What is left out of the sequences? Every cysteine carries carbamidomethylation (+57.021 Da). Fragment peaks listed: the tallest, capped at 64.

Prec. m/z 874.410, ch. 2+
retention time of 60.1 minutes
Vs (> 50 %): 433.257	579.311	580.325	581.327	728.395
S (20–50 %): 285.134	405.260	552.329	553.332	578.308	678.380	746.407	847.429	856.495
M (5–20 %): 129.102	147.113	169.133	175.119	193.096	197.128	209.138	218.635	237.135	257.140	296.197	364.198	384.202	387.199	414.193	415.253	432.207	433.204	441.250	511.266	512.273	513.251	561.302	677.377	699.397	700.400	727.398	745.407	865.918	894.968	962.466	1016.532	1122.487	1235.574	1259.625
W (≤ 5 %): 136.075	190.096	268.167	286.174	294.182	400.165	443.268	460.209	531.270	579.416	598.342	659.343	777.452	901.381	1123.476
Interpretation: CKQ[Ammonia-loss]LICDPSYIPDR
Confidence: long shot
Precursor neutral mass: 1746.805 Da
Identified fragments:
175.119 y1
387.199 y3
847.429 y7
962.466 y8
1122.487 y9
1235.574 y10
400.165 b3
513.251 b4
136.075 imm Y

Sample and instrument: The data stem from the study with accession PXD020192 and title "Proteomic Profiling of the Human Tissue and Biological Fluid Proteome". Species of origin: Homo sapiens. Conditions of this sample: material: frontal cortex; clinical group: normal. The digesting enzyme was trypsin. Data were collected with HCD fragmentation on Q Exactive HF.